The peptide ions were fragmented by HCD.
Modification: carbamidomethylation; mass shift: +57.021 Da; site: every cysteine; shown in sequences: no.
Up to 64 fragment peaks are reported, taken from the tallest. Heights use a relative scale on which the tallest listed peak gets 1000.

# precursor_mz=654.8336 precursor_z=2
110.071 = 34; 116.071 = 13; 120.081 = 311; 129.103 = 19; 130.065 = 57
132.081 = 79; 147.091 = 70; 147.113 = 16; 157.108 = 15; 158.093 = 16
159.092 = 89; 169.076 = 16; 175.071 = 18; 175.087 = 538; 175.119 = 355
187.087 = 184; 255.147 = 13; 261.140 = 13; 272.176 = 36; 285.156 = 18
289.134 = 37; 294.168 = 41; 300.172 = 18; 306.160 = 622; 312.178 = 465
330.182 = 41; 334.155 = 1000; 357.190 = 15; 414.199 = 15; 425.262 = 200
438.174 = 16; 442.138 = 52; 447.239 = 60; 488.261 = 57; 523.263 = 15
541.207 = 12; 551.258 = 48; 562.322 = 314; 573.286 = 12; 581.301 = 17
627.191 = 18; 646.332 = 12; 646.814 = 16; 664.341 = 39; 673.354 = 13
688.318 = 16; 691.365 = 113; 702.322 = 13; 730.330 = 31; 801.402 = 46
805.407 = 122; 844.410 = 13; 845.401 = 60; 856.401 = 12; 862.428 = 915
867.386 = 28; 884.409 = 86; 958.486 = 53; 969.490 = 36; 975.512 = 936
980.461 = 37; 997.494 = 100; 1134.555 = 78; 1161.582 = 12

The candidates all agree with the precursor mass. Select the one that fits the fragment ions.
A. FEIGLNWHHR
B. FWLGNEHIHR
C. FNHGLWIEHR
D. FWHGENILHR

(B)
b and y ion matches: 7 for A, 16 for B, 6 for C and 11 for D.

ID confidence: 0.99
Assignments: 110.071 -> imm. H, 120.081 -> imm. F, 157.108 -> y1-H2O, 158.093 -> y1-NH3, 159.092 -> imm. W, 175.119 -> y1, 272.176 -> internal-WL-CO, 285.156 -> internal-LGN, 294.168 -> y2-H2O, 300.172 -> internal-WL, 306.160 -> a2, 312.178 -> y2, 334.155 -> b2, 357.190 -> internal-WLG, 414.199 -> internal-LGNE, 425.262 -> y3, 438.174 -> internal-GNEH, 447.239 -> b3, 488.261 -> y8 2+, 562.322 -> y4, 581.301 -> y9 2+, 673.354 -> y5-H2O, 691.365 -> y5, 805.407 -> y6, 845.401 -> y7-NH3, 862.428 -> y7, 867.386 -> b7-NH3, 884.409 -> b7, 958.486 -> y8-NH3, 969.490 -> a8, 975.512 -> y8, 980.461 -> b8-NH3, 997.494 -> b8, 1134.555 -> b9, 1161.582 -> y9